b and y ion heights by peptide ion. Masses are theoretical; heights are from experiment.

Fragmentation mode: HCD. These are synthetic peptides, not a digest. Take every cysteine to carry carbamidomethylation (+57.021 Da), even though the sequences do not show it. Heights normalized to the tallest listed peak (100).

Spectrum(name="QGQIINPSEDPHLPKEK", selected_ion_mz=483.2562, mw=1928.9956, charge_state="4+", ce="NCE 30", mz=[147.113, 186.087, 251.154, 276.155, 314.146, 376.227, 424.753, 426.223, 427.230, 501.303, 540.314, 546.788, 590.304, 614.387, 638.830, 654.357, 695.852, 848.499, 1092.568, 1179.600], abundance=[21, 5, 3, 9, 54, 10, 100, 13, 62, 54, 14, 5, 23, 21, 74, 3, 10, 35, 4, 4], annotation=["y1", "b2", "y6 3+", "y2", "b3", "y6 2+", "y7 2+", "y11 3+", "b4", "y4", "b5", "y9 2+", "y10 2+", "y5", "y11 2+", "b6", "y12 2+", "y7", "y9", "y10"])

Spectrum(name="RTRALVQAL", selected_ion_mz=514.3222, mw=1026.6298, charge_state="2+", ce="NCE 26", mz=[132.102, 203.139, 331.198, 349.227, 413.256, 414.257, 448.775, 697.447, 871.536], abundance=[28, 34, 19, 26, 98, 12, 100, 12, 24], annotation=["y1", "y2", "y3", "b6 2+", "b7 2+", "b3", "b8 2+", "b6", "y8"])

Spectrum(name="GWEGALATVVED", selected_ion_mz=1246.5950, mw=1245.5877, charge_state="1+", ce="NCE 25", mz=[501.209, 614.293, 685.330, 746.393, 786.378, 885.446, 984.515, 1113.557], abundance=[28, 66, 100, 23, 78, 91, 73, 37], annotation=["b5", "b6", "b7", "y7", "b8", "b9", "b10", "b11"])

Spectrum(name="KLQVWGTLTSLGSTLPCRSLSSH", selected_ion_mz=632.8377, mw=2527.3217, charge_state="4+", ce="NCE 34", mz=[156.077, 242.186, 243.109, 330.141, 370.245, 407.235, 469.313, 472.224, 514.300, 528.766, 530.257, 579.290, 622.806, 651.317, 707.859, 712.414, 751.375, 801.899, 813.462, 846.389, 943.441, 1056.526, 1114.625, 1301.627], abundance=[100, 2, 9, 5, 4, 3, 8, 24, 3, 7, 2, 5, 7, 47, 9, 5, 13, 7, 16, 2, 31, 4, 3, 2], annotation=["y1", "b2", "y2", "y3", "b3", "b7 2+", "b4", "y8 2+", "b9 2+", "y9 2+", "y5", "y10 2+", "y11 2+", "y12 2+", "y13 2+", "b6", "y14 2+", "y15 2+", "b7", "y7", "y8", "y9", "b10", "y12"])

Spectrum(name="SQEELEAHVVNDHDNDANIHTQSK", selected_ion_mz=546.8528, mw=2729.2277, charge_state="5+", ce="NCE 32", mz=[147.113, 216.098, 234.145, 300.659, 345.140, 357.201, 362.203, 414.222, 449.741, 460.548, 463.251, 474.183, 498.890, 507.254, 536.905, 564.276, 569.928, 600.310, 602.950, 621.789, 635.273, 648.637, 672.316, 676.310, 690.319, 713.394, 715.330, 716.310, 744.839, 747.832, 753.025, 787.347, 790.351, 796.039, 802.353, 804.854, 827.437, 854.388, 898.474, 903.922, 972.451, 1009.428, 1013.501, 1127.544, 1242.571], abundance=[13, 100, 23, 30, 9, 11, 12, 7, 24, 17, 70, 2, 3, 6, 9, 20, 18, 75, 25, 27, 2, 48, 41, 2, 19, 14, 25, 11, 2, 5, 19, 3, 16, 2, 2, 11, 11, 24, 8, 22, 2, 3, 6, 6, 5], annotation=["y1", "b2", "y2", "y5 2+", "b3", "y6 2+", "y3", "y7 2+", "y8 2+", "y12 3+", "y4", "b4", "y13 3+", "y9 2+", "y14 3+", "y10 2+", "y15 3+", "y5", "y16 3+", "y11 2+", "b17 3+", "y17 3+", "y18 3+", "b12 2+", "y12 2+", "y6", "y19 3+", "b6", "b13 2+", "y13 2+", "y20 3+", "b7", "b21 3+", "y21 3+", "b14 2+", "y14 2+", "y7", "y15 2+", "y8", "y16 2+", "y17 2+", "b18 2+", "y9", "y10", "y11"])

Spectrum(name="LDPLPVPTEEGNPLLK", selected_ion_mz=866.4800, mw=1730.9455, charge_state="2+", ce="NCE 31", mz=[147.113, 229.118, 260.197, 326.171, 439.255, 470.334, 536.308, 549.295, 635.376, 641.398, 647.356, 752.424, 1097.584, 1196.652, 1293.705], abundance=[14, 10, 6, 52, 16, 5, 6, 61, 9, 8, 20, 18, 86, 9, 100], annotation=["y1", "b2", "y2", "b3", "b4", "y4", "b5", "y10 2+", "b6", "y6", "y12 2+", "y14 2+", "y10", "y11", "y12"])

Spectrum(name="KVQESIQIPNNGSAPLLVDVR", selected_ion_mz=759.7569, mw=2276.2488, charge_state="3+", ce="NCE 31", mz=[175.119, 195.111, 274.187, 343.198, 356.229, 389.214, 406.255, 407.227, 441.774, 485.272, 488.283, 572.304, 601.367, 654.849, 676.370, 685.388, 698.365, 714.451, 732.912, 811.504, 813.446, 882.541, 926.531, 969.573, 1026.594, 1137.626, 1140.637, 1254.680, 1351.733, 1466.760], abundance=[6, 1, 57, 2, 4, 11, 14, 2, 2, 5, 10, 7, 17, 3, 30, 16, 1, 9, 3, 100, 37, 26, 65, 17, 24, 3, 17, 8, 17, 2], annotation=["y1", "y3 2+", "y2", "b6 2+", "b3", "y3", "y7 2+", "b7 2+", "y8 2+", "b4", "y4", "b5", "y5", "b12 2+", "y13 2+", "b6", "b13 2+", "y6", "y14 2+", "y7", "b7", "y8", "b8", "y9", "y10", "b10", "y11", "y12", "y13", "b14"])

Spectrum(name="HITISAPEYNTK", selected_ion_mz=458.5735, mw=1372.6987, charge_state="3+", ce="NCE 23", mz=[147.113, 251.150, 352.198, 362.203, 376.185, 411.703, 465.282, 525.267, 552.314, 623.351, 654.309, 751.362], abundance=[4, 5, 2, 1, 100, 3, 4, 8, 11, 14, 10, 35], annotation=["y1", "b2", "b3", "y3", "y6 2+", "y7 2+", "b4", "y4", "b5", "b6", "y5", "y6"])

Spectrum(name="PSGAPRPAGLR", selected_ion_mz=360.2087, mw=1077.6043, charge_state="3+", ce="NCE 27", mz=[175.119, 185.092, 242.114, 257.161, 283.656, 288.203, 313.151, 335.211, 345.224, 383.738, 396.212, 416.262, 419.256, 447.767, 452.754, 491.283, 513.314, 566.305, 766.468, 791.416], abundance=[4, 2, 1, 1, 1, 1, 1, 1, 1, 5, 1, 1, 1, 28, 1, 100, 5, 1, 1, 1], annotation=["y1", "b2", "b3", "y5 2+", "b6 2+", "y2", "b4", "y6 2+", "y3", "y7 2+", "b9 2+", "y4", "y8 2+", "y9 2+", "b10 2+", "y10 2+", "y5", "b6", "y7", "b9"])

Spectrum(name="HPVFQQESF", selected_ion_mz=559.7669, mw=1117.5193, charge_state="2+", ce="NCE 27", mz=[166.086, 235.119, 253.118, 305.161, 334.187, 369.190, 382.161, 433.711, 477.227, 481.256, 510.219, 609.314, 737.373, 866.416, 953.448], abundance=[96, 17, 100, 19, 14, 22, 6, 25, 17, 28, 3, 59, 66, 96, 48], annotation=["y1", "b2", "y2", "b5 2+", "b3", "b6 2+", "y3", "b7 2+", "b8 2+", "b4", "y4", "b5", "b6", "b7", "b8"])

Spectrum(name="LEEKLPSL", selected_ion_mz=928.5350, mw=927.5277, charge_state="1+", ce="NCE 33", mz=[219.134, 243.134, 316.187, 372.177, 429.271, 500.271, 557.366, 613.356, 686.408, 710.408, 797.440], abundance=[1, 25, 17, 26, 8, 29, 4, 100, 1, 3, 2], annotation=["y2", "b2", "y3", "b3", "y4", "b4", "y5", "b5", "y6", "b6", "b7"])